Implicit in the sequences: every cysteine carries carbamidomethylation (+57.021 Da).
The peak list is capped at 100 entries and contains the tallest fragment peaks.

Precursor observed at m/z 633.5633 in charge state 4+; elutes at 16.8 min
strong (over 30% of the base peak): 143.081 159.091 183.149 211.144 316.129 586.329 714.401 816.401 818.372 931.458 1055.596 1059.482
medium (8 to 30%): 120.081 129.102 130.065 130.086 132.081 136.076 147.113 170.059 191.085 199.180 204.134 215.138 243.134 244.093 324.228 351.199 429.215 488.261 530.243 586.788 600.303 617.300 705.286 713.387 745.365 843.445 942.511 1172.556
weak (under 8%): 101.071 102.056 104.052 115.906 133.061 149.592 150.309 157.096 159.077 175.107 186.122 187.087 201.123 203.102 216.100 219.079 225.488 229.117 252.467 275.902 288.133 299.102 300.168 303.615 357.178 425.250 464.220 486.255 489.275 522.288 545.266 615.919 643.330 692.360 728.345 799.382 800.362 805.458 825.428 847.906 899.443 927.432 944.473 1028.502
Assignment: SMGGKEDLIWELLN(deam)QAQEHFGK
Probability correct: 0.90
Not ruled out: SMGGKEDLIWELLNQ(deam)AQEHFGK, 0.10
The doubt is over which residue is modified.
Molecular formula: C112H171N29O36S
Protein match: Serotransferrin (TF, P02787)
Protein positions: 274-295
Order taken from the database: S1-M2, G3-D7, W10-E11, N14-Q15
Fragment annotation for the first candidate: {"immonium W": 159.09, "b8": 818.37, "y9": 1059.48, "b9": 931.46, "int WE": 316.13, "y7": 816.40, "immonium F": 120.08, "a2": 191.09, "y1-H2O": 129.10, "b7": 705.29, "y1": 147.11, "y6": 745.37, "y1-NH3": 130.09, "y4": 488.26, "y3": 351.20, "int EL-CO": 215.14, "int EL": 243.13, "y2": 204.13, "y10": 1172.56, "int N(deam)Q": 244.09, "y11+++": 429.22, "y5": 617.30, "y9++": 530.24, "y10++": 586.79, "int WE-CO": 288.13, "b2": 219.08, "int DL-CO": 201.12, "y11++": 643.33, "int DL": 229.12, "int LN(deam)Q": 357.18, "y7-NH3": 799.38, "immonium Q": 101.07, "immonium E": 102.06, "b8-H2O": 800.36, "y6-NH3": 728.35, "y8-NH3++": 464.22, "int KEDL": 486.26, "int IW": 300.17, "immonium M": 104.05, "y2-H2O": 186.12, "y8-NH3": 927.43}

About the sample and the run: Source species: Homo sapiens. Enzyme used for proteolysis: trypsin. These are HCD spectra.